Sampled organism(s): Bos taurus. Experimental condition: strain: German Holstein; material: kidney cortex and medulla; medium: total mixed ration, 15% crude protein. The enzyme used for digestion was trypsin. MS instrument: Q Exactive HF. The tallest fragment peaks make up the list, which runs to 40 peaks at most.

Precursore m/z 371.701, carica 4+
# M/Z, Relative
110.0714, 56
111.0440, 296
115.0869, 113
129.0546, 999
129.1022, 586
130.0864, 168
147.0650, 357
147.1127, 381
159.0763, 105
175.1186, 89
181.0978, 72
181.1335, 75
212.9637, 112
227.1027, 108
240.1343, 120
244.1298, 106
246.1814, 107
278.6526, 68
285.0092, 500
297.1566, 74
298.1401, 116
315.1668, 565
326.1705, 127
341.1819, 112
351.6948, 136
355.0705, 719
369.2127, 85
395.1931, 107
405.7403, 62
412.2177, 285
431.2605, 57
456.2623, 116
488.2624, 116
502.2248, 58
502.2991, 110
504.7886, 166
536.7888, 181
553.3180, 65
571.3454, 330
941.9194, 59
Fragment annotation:
y1 +K 147.1127
y2 +V 246.1814
y5 +PEV 571.3454
y8++ +M[Oxidation]EK 488.2624
y9++ +P 536.7888
b2 +KD 244.1298
b3 +A 315.1668
b4 +P 412.2177
y1-H2O 129.1022
y1-NH3 130.0864
y7-H2O++ 405.7403
y8-CH4SO++ 456.2623
y9-CH4SO++ 504.7886
b2-NH3 227.1027
b3-H2O 297.1566
b3-NH3 298.1401
b4-NH3 395.1931
PEV internal 326.1705
Peptide: KDAPPM[Oxidation]EKPEVVK (prob. 99%)
Intensity explained: 46%
Bonds covered: 7 of 12
Protein's organism: Bos taurus